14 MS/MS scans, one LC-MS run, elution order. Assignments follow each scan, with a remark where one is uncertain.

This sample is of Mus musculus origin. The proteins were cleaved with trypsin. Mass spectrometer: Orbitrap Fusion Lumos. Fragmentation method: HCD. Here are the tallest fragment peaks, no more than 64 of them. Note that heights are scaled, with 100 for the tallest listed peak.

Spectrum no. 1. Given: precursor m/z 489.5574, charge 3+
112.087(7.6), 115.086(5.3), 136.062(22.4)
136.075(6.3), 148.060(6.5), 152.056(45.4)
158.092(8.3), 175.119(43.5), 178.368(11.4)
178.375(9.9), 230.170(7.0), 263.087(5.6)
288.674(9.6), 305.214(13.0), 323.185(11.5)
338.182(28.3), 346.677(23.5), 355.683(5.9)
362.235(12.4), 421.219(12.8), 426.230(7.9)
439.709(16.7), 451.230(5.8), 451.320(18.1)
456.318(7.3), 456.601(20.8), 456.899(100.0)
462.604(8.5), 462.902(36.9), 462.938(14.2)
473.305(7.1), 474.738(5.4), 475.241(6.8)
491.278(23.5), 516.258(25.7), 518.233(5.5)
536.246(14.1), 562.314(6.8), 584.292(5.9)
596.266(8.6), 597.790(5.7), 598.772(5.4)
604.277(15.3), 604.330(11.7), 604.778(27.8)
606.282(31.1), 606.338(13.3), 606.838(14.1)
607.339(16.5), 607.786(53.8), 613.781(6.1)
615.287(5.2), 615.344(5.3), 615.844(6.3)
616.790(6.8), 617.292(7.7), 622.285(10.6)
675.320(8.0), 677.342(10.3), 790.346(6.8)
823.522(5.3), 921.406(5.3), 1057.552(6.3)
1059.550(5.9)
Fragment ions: y1 +R at 175.12; y2 +Y at 338.18; b1 +[TMTpro]-G at 362.24; b2 +E at 491.28; b3 +A at 562.31; b4 +D at 677.34; b6^2 +RD at 474.74; y1-NH3 at 158.09; y3-H3PO4 at 421.22; y4-H3PO4 at 536.25; y5-H3PO4^2 at 346.68; y7-H3PO4^2 at 439.71; b7-H3PO4^2 at 516.26; b8-H3PO4^2 at 597.79; prec-H3PO4^3 at 456.90; immonium R-NH3 at 112.09; immonium Y at 136.08; intact tag at 305.21
Possible peptides:
1. [TMTpro]-GEADRDT[Phospho]YR (almost certain)
PTMs: a TMTpro tag on the N-terminus and phosphorylation on T7; Precursor error: -1.3 ppm; Bonds covered: 7 of 8; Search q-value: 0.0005

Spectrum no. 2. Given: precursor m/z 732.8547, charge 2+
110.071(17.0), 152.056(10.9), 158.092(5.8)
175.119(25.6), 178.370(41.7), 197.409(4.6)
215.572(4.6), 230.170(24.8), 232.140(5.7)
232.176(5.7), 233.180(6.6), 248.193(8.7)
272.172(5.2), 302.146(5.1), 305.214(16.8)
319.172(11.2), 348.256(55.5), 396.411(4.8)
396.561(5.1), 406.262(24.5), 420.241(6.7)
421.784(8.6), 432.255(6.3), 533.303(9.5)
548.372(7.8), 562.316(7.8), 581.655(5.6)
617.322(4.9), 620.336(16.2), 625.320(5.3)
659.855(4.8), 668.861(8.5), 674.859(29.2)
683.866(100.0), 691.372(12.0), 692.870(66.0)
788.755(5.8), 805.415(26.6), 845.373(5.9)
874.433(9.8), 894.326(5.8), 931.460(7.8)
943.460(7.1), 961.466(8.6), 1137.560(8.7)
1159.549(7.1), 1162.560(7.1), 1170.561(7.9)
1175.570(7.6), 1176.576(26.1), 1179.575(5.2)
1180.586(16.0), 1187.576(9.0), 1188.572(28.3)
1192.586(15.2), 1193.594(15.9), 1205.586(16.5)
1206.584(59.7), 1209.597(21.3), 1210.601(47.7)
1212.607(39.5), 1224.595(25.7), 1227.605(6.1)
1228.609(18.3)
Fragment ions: y1 +R at 175.12; y2 +G at 232.14; y3 +S at 319.17; y4 +I at 432.26; y5 +T at 533.30; y6 +S at 620.34; y7 +A at 691.37; y8 +N at 805.42; b1 +[TMTpro]-T at 406.26; b5 at 845.37; y1-NH3 at 158.09; y3-NH3 at 302.15; y9-H3PO4 at 874.43; y10-H3PO4 at 961.47; b3-H3PO4 at 562.32; prec-H3PO4^2 at 683.87; intact tag at 305.21
Possible peptides:
1. [TMTpro]-TSS[Phospho]NASTISGR (more likely than not)
2. [TMTpro]-TS[Phospho]SNASTISGR (less likely)

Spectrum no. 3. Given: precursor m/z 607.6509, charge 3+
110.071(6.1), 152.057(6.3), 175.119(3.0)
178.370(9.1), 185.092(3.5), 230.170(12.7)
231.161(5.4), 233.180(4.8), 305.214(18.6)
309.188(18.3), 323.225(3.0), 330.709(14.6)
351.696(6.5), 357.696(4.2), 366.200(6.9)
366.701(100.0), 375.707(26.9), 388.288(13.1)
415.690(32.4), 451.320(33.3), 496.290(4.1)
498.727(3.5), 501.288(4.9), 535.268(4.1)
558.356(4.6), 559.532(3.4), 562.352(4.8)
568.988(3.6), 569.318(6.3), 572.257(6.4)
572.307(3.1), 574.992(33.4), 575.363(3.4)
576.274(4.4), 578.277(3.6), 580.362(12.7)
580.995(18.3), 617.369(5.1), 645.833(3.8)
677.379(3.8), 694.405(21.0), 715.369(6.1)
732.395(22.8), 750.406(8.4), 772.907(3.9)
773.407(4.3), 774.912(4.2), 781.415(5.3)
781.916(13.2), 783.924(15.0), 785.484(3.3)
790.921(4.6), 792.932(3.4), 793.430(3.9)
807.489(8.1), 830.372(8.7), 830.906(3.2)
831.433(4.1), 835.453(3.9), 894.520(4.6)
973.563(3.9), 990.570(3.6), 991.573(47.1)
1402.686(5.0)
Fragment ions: y1 +K[TMTpro] at 451.32; y2 +E at 580.36; y3 +N at 694.41; y4 +L at 807.49; y5 +S at 894.52; y6 +P at 991.57; y6^2 at 496.29; b1^2 +[TMTpro]-R at 231.16; b4 +SS[Phospho]D at 830.37; b4^2 at 415.69; y2-H2O at 562.35; y3-NH3 at 677.38; y6-H2O at 973.56; b3-H3PO4 at 617.37; b3-H3PO4^2 at 309.19; b4-H3PO4 at 732.40; b4-H3PO4^2 at 366.70; b6-H2O^2 at 498.73; b8-H3PO4^2 at 572.31; prec-H3PO4^3 at 574.99; internal PS at 185.09; intact tag at 305.21
Possible peptides:
1. [TMTpro]-RSS[Phospho]DPSLNEK[TMTpro] (about even)
2. [TMTpro]-RS[Phospho]SDPSLNEK[TMTpro] (about even)

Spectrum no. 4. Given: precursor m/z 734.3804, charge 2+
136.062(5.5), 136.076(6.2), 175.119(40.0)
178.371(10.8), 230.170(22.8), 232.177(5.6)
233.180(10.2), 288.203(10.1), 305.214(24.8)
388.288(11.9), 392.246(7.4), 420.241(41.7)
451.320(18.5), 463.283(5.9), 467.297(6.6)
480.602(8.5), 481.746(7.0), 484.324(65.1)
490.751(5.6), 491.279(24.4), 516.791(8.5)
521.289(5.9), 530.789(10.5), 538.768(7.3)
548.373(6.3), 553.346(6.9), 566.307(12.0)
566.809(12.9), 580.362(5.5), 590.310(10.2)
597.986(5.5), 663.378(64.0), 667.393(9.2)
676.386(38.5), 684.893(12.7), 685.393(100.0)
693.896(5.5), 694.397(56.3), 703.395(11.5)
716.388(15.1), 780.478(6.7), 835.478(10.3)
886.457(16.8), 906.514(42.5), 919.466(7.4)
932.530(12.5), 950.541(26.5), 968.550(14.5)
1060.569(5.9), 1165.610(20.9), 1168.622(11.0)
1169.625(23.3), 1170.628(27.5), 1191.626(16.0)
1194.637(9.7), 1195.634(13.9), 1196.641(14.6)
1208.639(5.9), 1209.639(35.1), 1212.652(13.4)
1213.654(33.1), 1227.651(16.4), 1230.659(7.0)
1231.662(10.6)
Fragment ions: y1 +R at 175.12; y2 +L at 288.20; y4 +PV at 484.32; b1 +[TMTpro]-D at 420.24; b2 +A at 491.28; b4 +PQ at 716.39; y4-NH3 at 467.30; y5-H3PO4 at 553.35; y9-H3PO4 at 950.54; b6-H3PO4 at 886.46; a1 at 392.25; a2 at 463.28; prec-H3PO4^2 at 685.39; intact tag at 305.21
Possible peptides:
1. [TMTpro]-DAPQTS[Phospho]PVLR (highly likely)
PTMs: a TMTpro tag on the N-terminus and phosphorylation on S6; Precursor error: +0.5 ppm; Bonds covered: 6 of 9

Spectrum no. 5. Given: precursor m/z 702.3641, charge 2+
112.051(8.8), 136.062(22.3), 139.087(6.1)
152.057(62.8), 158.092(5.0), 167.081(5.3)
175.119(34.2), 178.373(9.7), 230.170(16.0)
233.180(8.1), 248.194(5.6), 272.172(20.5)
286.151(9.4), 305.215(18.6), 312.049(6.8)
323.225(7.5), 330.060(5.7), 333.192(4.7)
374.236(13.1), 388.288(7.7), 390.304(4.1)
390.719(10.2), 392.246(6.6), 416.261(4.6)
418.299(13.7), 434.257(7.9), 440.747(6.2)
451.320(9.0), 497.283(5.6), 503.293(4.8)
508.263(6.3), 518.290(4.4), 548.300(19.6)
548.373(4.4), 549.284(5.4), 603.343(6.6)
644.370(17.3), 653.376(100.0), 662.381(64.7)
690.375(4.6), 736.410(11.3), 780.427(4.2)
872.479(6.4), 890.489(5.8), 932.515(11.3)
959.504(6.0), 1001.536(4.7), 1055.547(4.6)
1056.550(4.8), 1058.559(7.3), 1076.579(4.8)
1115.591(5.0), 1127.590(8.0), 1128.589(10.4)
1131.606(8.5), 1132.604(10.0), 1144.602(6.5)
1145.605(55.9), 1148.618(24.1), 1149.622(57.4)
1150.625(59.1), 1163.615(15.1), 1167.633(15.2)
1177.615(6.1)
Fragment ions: y1 +R at 175.12; y3 +LQ at 416.26; y4 +S at 503.29; y8 at 932.52; y1-NH3 at 158.09; y2-NH3 at 286.15; b3-H3PO4 at 603.34; b4-H3PO4 at 690.38; b6-H3PO4 at 890.49; prec-H3PO4^2 at 653.38; intact tag at 305.22
Possible peptides:
1. [TMTpro]-S[Phospho]TQSLSLQR (highly likely)
2. [TMTpro]-ST[Phospho]QSLSLQR (less likely)
3. [TMTpro]-STQS[Phospho]LSLQR (less likely)
PTMs: a TMTpro tag on the N-terminus and phosphorylation on S1; Precursor error: -0.4 ppm; Bonds covered: 4 of 8; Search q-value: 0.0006

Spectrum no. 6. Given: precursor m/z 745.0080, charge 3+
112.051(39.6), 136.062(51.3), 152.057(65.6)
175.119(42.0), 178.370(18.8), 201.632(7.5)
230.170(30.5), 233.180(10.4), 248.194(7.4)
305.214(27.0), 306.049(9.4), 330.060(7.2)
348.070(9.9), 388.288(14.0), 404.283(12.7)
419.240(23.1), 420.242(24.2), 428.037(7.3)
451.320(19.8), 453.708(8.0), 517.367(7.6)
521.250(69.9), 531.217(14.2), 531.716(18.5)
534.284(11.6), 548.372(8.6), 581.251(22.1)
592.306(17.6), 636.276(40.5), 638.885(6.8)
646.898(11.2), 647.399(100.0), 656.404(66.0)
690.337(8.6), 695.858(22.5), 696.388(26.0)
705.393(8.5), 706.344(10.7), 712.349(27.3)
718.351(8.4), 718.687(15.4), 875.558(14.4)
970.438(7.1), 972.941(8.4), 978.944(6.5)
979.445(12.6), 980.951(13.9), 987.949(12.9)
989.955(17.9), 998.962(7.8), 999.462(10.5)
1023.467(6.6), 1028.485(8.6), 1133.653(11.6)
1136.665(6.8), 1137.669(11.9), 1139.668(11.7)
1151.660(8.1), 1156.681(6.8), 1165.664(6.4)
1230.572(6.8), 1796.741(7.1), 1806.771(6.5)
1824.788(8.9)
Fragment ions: y1 +R at 175.12; y4 +SQM at 521.25; y5 +D at 636.28; y7^2 +K[TMTpro]D at 592.31; b1 +[TMTpro]-D at 420.24; b2 +N at 534.28; y12-NH3 at 1796.74; b4-H3PO4 at 690.34; prec-H3PO4^3 at 712.35; intact tag at 305.21
Possible peptides:
1. [TMTpro]-DNS[Phospho]SFDK[TMTpro]DDSQMR (about even)
2. [TMTpro]-DNSS[Phospho]FDK[TMTpro]DDSQMR (less likely)

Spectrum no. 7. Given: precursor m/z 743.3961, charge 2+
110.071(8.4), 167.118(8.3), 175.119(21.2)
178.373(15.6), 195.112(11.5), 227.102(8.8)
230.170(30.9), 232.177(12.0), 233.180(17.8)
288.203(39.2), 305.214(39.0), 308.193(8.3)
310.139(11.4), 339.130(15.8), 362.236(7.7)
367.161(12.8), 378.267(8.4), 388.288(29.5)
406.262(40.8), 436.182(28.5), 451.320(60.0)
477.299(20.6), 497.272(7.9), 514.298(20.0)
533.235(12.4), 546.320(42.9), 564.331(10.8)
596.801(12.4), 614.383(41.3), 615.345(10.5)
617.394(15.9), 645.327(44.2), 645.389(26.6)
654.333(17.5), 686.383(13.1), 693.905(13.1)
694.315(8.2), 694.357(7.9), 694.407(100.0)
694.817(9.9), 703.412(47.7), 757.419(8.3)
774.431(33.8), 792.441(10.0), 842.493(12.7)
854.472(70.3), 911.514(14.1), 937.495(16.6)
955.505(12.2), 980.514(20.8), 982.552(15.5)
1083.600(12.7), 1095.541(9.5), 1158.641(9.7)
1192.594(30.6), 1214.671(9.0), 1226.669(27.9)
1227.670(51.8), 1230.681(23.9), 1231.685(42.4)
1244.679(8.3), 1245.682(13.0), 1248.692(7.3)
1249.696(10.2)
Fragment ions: y1 +K[TMTpro] at 451.32; y2 +Y at 614.38; y4 +VE at 842.49; b1 +[TMTpro]-T at 406.26; b2 +A at 477.30; y5-H3PO4 at 911.51; y6-H3PO4 at 982.55; b3-H3PO4 at 546.32; b4-H3PO4 at 645.39; b5-H3PO4 at 774.43; b6-H3PO4 at 937.50; a1 at 378.27; prec-H3PO4^2 at 694.41; intact tag at 305.21
Possible peptides:
1. [TMTpro]-TAS[Phospho]VEYK[TMTpro] (almost certain)
PTMs: a TMTpro tag on the N-terminus, phosphorylation on S3 and a TMTpro tag on K7; Precursor error: +0.2 ppm; Bonds covered: 5 of 6

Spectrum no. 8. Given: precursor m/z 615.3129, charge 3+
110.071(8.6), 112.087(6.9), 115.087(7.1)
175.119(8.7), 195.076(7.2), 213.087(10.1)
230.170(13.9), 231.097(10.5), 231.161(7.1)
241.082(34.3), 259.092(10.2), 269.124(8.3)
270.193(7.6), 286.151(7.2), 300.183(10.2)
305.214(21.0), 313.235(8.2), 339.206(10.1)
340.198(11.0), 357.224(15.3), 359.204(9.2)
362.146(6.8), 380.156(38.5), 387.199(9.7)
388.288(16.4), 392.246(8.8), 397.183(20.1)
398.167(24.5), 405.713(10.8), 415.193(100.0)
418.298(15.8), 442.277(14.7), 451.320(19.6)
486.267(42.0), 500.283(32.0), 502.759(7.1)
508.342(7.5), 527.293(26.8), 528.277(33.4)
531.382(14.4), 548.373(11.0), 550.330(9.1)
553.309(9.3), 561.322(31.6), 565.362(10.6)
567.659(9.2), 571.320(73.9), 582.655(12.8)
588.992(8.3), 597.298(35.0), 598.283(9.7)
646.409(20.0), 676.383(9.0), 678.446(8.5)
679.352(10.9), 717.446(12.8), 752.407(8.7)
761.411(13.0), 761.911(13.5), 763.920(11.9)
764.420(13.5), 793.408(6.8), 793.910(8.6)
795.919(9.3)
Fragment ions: y1 +K[TMTpro] at 451.32; y2 +G at 508.34; y4 +ED at 752.41; b1^2 +[TMTpro]-R at 231.16; b4-H3PO4^2 at 405.71; prec-H3PO4^3 at 582.66; immonium R-NH3 at 112.09; intact tag at 305.21
Possible peptides:
1. [TMTpro]-RS[Phospho]S[Phospho]LAIEDGK[TMTpro] (highly likely)
PTMs: a TMTpro tag on the N-terminus, phosphorylation on S2, phosphorylation on S3 and a TMTpro tag on K10; Precursor error: +1.6 ppm; Bonds covered: 4 of 9; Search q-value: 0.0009

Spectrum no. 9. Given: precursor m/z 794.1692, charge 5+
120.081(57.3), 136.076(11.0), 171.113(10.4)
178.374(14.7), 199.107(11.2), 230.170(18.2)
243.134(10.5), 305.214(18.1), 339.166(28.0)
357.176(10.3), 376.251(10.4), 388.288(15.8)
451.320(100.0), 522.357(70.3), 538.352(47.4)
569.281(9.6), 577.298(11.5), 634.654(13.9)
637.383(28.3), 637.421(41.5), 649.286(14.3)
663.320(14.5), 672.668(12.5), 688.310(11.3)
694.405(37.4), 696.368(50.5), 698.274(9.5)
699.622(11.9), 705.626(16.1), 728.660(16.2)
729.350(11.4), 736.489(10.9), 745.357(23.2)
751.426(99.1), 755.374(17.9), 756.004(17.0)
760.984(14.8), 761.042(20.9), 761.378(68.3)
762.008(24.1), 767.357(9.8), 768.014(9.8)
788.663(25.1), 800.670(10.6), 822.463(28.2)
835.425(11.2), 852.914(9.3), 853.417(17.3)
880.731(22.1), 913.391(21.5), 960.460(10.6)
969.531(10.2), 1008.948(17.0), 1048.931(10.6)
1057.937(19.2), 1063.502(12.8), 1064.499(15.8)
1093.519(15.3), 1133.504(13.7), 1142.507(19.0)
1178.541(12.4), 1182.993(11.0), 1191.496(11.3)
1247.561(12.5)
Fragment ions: y1 +K[TMTpro] at 451.32; y2 +A at 522.36; y3 +D at 637.38; y4 +G at 694.41; y5 +G at 751.43; y6 +A at 822.46; y7 +F at 969.53; b8^2 at 698.27; b14^2 at 1057.94; b14^3 at 705.63; b17^3 +PST at 800.67; b8-H3PO4^2 at 649.29; b14-H3PO4^2 at 1008.95; b14-H2O^2 at 1048.93; b17-H2O^2 at 1191.50; internal APST at 357.18; immonium F at 120.08; intact tag at 305.21
Possible peptides:
1. [TMTpro]-HRSNS[Phospho]FS[Phospho]DEREFSAPSTPTGTLEFAGGDAK[TMTpro] (about even)
2. [TMTpro]-HRS[Phospho]NS[Phospho]FSDEREFSAPSTPTGTLEFAGGDAK[TMTpro] (less likely)
3. [TMTpro]-HRS[Phospho]NSFS[Phospho]DEREFSAPSTPTGTLEFAGGDAK[TMTpro] (less likely)

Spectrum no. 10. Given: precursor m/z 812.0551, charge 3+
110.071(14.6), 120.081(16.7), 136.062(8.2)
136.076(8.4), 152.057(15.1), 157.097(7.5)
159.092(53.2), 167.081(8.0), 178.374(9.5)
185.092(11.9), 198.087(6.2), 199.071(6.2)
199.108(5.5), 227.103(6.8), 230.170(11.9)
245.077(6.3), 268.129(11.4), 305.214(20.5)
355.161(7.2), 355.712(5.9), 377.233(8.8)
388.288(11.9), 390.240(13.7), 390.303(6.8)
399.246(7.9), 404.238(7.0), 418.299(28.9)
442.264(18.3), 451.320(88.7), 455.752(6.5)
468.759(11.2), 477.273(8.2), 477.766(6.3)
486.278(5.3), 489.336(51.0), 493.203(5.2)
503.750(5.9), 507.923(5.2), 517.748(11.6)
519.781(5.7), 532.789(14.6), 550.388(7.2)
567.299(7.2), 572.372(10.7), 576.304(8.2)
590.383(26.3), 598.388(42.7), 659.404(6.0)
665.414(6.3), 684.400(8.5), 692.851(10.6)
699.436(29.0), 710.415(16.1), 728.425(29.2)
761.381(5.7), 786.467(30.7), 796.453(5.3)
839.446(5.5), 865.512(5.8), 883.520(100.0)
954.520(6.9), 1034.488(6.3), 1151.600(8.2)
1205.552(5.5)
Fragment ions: y1 +K[TMTpro] at 451.32; y2 +F at 598.39; y3 +T at 699.44; y4 +S at 786.47; y5 +P at 883.52; y5^2 at 442.26; b1 +[TMTpro]-L at 418.30; b2 +A at 489.34; b3 +T at 590.38; y5-H2O at 865.51; b3-H2O at 572.37; b4-H3PO4 at 659.40; a1 at 390.30; internal PS-CO at 157.10; internal PS-H2O at 167.08; internal PS at 185.09; internal PE-CO at 199.11; internal PE at 227.10; internal PEQ at 355.16; immonium F at 120.08; immonium W at 159.09; intact tag at 305.21
Possible peptides:
1. [TMTpro]-LATS[Phospho]S[Phospho]PEQSWPSTFK[TMTpro] (more likely than not)
2. [TMTpro]-LATSS[Phospho]PEQS[Phospho]WPSTFK[TMTpro] (less likely)
3. [TMTpro]-LATS[Phospho]SPEQS[Phospho]WPSTFK[TMTpro] (less likely)

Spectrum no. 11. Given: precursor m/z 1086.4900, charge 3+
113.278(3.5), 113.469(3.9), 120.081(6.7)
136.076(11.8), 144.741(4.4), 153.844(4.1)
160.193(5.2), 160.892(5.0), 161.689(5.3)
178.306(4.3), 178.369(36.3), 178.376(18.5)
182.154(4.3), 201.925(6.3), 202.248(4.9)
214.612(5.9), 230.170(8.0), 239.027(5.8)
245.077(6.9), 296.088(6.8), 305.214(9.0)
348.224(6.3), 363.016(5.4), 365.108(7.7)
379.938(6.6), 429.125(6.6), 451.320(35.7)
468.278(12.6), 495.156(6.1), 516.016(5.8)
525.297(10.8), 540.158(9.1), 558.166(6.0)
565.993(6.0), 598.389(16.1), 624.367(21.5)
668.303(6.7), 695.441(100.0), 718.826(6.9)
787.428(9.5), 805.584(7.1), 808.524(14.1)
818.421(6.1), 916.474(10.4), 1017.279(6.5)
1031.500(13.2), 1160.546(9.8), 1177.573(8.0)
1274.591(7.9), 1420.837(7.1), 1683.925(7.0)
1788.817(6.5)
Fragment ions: y1 +K[TMTpro] at 451.32; y2 +F at 598.39; y3 +P at 695.44; y3^2 at 348.22; y4 +I at 808.52; b1 +[TMTpro]-Y at 468.28; b2 +G at 525.30; b3 +V at 624.37; b4 +Y at 787.43; b5 +E at 916.47; b6 +D at 1031.50; b7 +E at 1160.55; b8 +N at 1274.59; internal ED at 245.08; immonium F at 120.08; immonium Y at 136.08; intact tag at 305.21
Possible peptides:
1. [TMTpro]-YGVYEDENYEVES[Phospho]DDEEIPFK[TMTpro] (more likely than not)
2. [TMTpro]-YGVYEDENY[Phospho]EVESDDEEIPFK[TMTpro] (less likely)

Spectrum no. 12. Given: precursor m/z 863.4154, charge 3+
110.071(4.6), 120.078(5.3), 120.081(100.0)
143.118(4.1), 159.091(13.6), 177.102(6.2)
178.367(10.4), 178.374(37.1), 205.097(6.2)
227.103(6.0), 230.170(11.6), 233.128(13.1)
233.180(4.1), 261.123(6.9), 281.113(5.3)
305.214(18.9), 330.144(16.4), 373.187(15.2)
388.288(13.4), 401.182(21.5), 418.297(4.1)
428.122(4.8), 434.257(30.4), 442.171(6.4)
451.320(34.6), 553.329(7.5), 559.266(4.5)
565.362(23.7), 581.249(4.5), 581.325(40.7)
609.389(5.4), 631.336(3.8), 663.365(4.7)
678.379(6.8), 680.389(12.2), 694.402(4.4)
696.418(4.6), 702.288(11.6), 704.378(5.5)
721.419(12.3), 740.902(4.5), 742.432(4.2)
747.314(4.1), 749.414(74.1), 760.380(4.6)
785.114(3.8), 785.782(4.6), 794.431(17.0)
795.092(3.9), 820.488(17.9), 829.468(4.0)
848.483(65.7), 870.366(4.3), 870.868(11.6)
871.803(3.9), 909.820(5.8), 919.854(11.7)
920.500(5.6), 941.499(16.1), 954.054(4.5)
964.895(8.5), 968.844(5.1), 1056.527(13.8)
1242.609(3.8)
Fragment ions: y1 +K[TMTpro] at 451.32; y2 +N at 565.36; y3 +D at 680.39; y4 +N at 794.43; y5 +F at 941.50; y6 +D at 1056.53; y7 +W at 1242.61; b1 +[TMTpro]-E at 434.26; b2 +F at 581.33; b3 +P at 678.38; b4 +A at 749.41; b5 +V at 848.48; y3-NH3 at 663.37; a2 at 553.33; a4 at 721.42; a5 at 820.49; internal PY-CO at 233.13; internal PY at 261.12; internal PYS[Phospho] at 428.12; immonium F at 120.08; immonium W at 159.09; intact tag at 305.21
Possible peptides:
1. [TMTpro]-EFPAVPYS[Phospho]AWDFNDNK[TMTpro] (about even)
2. [TMTpro]-EFPAVPY[Phospho]SAWDFNDNK[TMTpro] (about even)

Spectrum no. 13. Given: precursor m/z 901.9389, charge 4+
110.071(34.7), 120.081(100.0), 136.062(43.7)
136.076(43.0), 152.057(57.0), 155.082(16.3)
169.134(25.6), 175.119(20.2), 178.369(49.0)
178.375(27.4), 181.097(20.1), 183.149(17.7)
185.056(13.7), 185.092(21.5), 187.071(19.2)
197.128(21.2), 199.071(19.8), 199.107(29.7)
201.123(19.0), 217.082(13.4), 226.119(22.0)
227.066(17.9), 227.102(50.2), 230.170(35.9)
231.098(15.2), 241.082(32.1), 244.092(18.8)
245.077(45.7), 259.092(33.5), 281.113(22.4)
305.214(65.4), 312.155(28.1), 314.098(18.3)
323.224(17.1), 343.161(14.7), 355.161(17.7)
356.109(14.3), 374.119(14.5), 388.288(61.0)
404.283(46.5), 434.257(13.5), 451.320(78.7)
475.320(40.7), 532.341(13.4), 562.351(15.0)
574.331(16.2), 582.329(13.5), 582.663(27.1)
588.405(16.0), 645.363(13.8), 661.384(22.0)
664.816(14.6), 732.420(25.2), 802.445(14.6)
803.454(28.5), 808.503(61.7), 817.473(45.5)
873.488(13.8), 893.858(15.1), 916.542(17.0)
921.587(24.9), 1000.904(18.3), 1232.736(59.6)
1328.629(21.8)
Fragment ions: y1 +R at 175.12; y7 at 808.50; y8 +L at 921.59; y11 +PVD at 1232.74; b1 +[TMTpro]-V at 404.28; b2 +A at 475.32; b3 +G at 532.34; b4 +E at 661.38; b5 +A at 732.42; b6 +A at 803.45; intact tag at 305.21
Possible peptides:
1. [TMTpro]-VAGEAAET[Phospho]DS[Phospho]EPEPEPTVVPVDLPPLVVQR (about even)
2. [TMTpro]-VAGEAAET[Phospho]DSEPEPEPT[Phospho]VVPVDLPPLVVQR (less likely)
3. [TMTpro]-VAGEAAETDS[Phospho]EPEPEPT[Phospho]VVPVDLPPLVVQR (less likely)

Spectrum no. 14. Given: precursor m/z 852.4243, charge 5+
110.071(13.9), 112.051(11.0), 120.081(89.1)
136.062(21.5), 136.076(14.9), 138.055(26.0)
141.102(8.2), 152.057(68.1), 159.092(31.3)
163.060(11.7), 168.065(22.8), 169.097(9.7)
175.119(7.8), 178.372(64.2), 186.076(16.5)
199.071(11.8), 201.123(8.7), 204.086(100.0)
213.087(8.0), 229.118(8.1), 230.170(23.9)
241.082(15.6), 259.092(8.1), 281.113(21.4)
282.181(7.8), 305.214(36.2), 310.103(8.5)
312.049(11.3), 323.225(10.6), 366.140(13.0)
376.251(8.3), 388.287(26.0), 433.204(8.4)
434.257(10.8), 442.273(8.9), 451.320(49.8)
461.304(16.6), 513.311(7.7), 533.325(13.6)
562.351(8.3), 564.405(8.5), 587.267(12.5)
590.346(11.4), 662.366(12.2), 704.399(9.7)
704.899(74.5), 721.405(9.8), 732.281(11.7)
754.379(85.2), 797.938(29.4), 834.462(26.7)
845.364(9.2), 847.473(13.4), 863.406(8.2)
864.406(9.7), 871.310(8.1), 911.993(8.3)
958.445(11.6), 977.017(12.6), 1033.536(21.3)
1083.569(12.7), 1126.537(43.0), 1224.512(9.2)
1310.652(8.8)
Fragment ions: y1 +R at 175.12; y3 +EE at 433.20; y10 at 1224.51; b1 +[TMTpro]-A at 376.25; b5 at 863.41; b7^2 +LK[TMTpro] at 704.90; b8^2 +W at 797.94; b9^2 +V at 847.47; b10^2 +E at 911.99; b12^2 +EN at 1033.54; y6-H3PO4 at 732.28; y7-H3PO4 at 845.36; y8-H3PO4 at 958.45; y10-H3PO4 at 1126.54; y12-H3PO4 at 1310.65; internal ALP at 282.18; internal PSSVTD at 587.27; immonium W at 159.09; intact tag at 305.21
Possible peptides:
1. [TMTpro]-AQEDDLK[TMTpro]WVEENVPSSVTDVALPALLDS[Phospho]DEER (highly likely)
PTMs: a TMTpro tag on the N-terminus, a TMTpro tag on K7 and phosphorylation on S28; Precursor error: -0.3 ppm; Bonds covered: 10 of 31; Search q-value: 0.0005